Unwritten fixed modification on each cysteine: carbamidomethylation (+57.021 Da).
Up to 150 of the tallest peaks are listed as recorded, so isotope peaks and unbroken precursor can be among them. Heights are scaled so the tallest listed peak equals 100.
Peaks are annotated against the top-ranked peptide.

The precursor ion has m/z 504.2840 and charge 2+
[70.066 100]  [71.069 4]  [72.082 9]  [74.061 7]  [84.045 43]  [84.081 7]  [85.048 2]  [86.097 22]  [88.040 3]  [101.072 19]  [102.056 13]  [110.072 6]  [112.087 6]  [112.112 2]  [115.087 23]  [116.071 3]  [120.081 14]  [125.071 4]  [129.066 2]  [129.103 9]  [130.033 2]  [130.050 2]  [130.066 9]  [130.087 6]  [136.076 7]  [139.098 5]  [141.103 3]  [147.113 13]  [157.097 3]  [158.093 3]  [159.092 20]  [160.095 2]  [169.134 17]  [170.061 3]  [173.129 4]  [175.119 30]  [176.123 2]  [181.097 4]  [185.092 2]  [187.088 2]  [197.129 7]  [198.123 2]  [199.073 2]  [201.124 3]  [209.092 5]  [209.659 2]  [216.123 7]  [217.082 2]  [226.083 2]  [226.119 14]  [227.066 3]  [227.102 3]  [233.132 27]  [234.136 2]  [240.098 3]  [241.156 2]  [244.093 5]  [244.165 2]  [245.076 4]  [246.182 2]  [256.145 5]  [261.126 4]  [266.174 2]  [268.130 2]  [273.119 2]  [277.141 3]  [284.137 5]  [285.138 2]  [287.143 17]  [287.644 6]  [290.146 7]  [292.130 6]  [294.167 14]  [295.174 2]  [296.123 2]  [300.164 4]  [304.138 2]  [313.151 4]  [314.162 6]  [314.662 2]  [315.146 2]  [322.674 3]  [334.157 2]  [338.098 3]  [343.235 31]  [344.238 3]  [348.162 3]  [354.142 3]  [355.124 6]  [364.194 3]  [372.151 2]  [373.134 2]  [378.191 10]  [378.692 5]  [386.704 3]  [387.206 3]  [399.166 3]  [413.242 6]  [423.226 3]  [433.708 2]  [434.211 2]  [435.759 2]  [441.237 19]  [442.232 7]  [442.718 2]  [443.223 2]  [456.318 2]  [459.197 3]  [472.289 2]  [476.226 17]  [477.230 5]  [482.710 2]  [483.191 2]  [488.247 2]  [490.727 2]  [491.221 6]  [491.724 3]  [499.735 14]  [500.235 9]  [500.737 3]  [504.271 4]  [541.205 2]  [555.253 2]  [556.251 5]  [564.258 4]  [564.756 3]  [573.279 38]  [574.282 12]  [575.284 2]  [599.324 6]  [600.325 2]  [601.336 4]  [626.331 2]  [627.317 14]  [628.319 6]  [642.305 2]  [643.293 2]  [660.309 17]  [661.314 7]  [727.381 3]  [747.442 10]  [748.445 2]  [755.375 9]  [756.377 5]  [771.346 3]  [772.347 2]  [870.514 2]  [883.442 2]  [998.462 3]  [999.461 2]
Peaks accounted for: 147.113: y1 +K, 246.182: y2 +V, 343.235: y3 +P, 456.318: y4 +I, 747.442: y7 +SGF, 261.126: b2 +M(+15.99)I, 348.162: b3 +S, 129.103: y1-18, 130.087: y1-17, 197.129: b2-64, 601.336: b6-64, 233.132: a2, 472.289: prec-64^2, 292.130: internal-SGF, 70.066: imm. P, 72.082: imm. V, 84.081: imm. K-17, 86.097: imm. L/I, 120.081: imm. F, 71.069: imm. P isotope, 234.136: a2 isotope, 344.238: y3 isotope, 748.445: y7 isotope
Top hit: M(+15.99)ISGFIPVK - 0.95
Bond coverage: 6 of 8 | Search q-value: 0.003 | Residues the ladder does not order: M1-I2, G4-F5

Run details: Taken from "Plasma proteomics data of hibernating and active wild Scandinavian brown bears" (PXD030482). The specimen is from Ursus arctos arctos. Conditions of this sample: material: blood plasma (EDTA); extract: 50K MWCO filter permeate. Peptides were produced with trypsin as the protease. Fragmentation was carried out by HCD, with Q Exactive HF as the instrument.